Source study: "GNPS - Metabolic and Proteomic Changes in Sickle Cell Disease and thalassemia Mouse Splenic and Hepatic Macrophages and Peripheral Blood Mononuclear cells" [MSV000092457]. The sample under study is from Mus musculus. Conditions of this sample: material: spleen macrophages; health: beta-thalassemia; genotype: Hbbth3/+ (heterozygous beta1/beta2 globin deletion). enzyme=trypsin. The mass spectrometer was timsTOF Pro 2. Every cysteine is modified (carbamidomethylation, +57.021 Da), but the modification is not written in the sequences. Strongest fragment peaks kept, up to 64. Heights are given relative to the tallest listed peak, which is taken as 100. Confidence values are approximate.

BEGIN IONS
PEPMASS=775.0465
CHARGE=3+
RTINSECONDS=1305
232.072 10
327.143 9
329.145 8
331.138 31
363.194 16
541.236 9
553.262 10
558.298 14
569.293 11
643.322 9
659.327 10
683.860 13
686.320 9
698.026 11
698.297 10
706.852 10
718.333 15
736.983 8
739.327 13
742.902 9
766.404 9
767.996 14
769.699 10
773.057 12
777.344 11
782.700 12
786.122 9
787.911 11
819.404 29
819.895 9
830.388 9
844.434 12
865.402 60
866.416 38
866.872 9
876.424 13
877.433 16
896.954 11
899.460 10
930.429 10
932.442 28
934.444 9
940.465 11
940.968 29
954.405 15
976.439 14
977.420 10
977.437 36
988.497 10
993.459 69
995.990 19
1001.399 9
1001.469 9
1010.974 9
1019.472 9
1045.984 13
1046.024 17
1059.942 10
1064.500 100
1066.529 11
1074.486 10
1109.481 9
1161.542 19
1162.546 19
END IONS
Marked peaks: y5 at 558.298, y12^2 at 706.852, y14^2 +PQ at 819.404, y15^2 +N at 876.424, y16^2 +Q at 940.465, y18^3 +VL at 698.026, b2 +AC at 232.072, b3 +V at 331.138, b6 +LQN at 686.320, b18^2 at 1010.974, y17-NH3^2 at 988.497
Hits:
1) ACVLQNPQTIM[+15.9949]HIQDPASQR [90%]
Formula: C96H159N31O32S2; Calculated mass: 2322.1209 Da; Precursor error: -1.4 ppm; Backbone bonds with an ion: 8 of 19; Species: Mus musculus; Observed mass: 2322.118 Da; Residues whose order the peaks leave open: A1-C2, P7-Q8, T9-D15, P16-S18, Q19-R20